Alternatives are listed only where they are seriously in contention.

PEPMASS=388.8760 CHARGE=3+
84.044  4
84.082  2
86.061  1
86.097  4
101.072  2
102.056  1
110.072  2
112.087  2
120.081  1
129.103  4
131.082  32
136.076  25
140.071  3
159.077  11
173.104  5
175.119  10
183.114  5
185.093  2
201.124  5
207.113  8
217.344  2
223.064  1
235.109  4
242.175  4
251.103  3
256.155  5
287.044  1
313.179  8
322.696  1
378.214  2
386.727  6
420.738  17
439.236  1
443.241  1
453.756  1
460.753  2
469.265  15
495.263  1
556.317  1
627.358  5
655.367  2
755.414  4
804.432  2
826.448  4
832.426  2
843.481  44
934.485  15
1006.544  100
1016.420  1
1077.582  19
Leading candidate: SAYAQAIRER - 0.99
Modified residues: none
Error: +1.2 ppm
Intensity explained: 72%
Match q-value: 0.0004
Source protein: PAX-interacting protein 1 (PAXIP1, Q6ZW49)
Taxon: Homo sapiens
Neutral mass: 1163.606 Da
Residues the ladder does not order: A6-E9
What each peak is: 84.044 E-H2O immonium | 86.097 L/I immonium | 101.072 Q immonium | 102.056 E immonium | 112.087 R-NH3 immonium | 131.082 a(2) | 136.076 Y immonium | 159.077 b(2) | 175.119 y(1) | 207.113 internal AY-CO | 235.109 internal AY | 322.696 y(5)++ | 378.214 y(6)-NH3++ | 386.727 y(6)++ | 443.241 y(3)-NH3 | 495.263 y(8)-NH3++ | 556.317 y(4)-NH3 | 627.358 y(5)-NH3 | 755.414 y(6)-NH3 | 826.448 y(7)-NH3 | 843.481 y(7) | 1006.544 y(8) | 1077.582 y(9)

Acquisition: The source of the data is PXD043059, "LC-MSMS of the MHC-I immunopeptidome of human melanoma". Sample from Homo sapiens. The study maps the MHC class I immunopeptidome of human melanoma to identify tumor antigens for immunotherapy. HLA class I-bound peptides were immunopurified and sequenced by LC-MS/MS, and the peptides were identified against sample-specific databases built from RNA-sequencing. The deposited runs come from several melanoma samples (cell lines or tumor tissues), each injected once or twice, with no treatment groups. Sample conditions: extract: MHC class I immunoprecipitated peptides. Enzyme field: none; sample not digested. Data were collected on orbitrap.